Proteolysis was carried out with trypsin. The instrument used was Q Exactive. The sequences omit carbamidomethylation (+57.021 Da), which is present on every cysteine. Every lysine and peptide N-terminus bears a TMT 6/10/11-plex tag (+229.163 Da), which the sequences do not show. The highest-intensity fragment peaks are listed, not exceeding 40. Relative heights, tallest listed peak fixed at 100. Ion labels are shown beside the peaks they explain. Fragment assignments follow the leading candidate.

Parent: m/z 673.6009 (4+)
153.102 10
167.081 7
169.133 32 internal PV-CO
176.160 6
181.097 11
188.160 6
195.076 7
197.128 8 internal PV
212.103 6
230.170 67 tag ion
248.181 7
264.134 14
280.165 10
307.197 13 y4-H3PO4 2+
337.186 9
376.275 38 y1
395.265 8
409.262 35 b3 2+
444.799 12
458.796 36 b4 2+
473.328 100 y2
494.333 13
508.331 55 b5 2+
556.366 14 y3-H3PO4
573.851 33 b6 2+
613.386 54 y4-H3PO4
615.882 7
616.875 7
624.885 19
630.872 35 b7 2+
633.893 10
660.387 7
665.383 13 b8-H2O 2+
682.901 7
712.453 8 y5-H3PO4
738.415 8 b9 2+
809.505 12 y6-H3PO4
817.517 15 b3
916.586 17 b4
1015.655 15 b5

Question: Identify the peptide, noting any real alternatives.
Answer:
1) KTEVVMNSQQT(ph)PVGT(ph)PK (very likely)
2) KTEVVMNS(ph)QQTPVGT(ph)PK (long shot)
The fragments leave the site open.

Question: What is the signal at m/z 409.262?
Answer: m/z 409.262 is due to b3 2+, that is, the first 3 residues (KTE), charge 2+.

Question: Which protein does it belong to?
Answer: Paralemmin-1 (PALM, O75781), residues 131 to 147.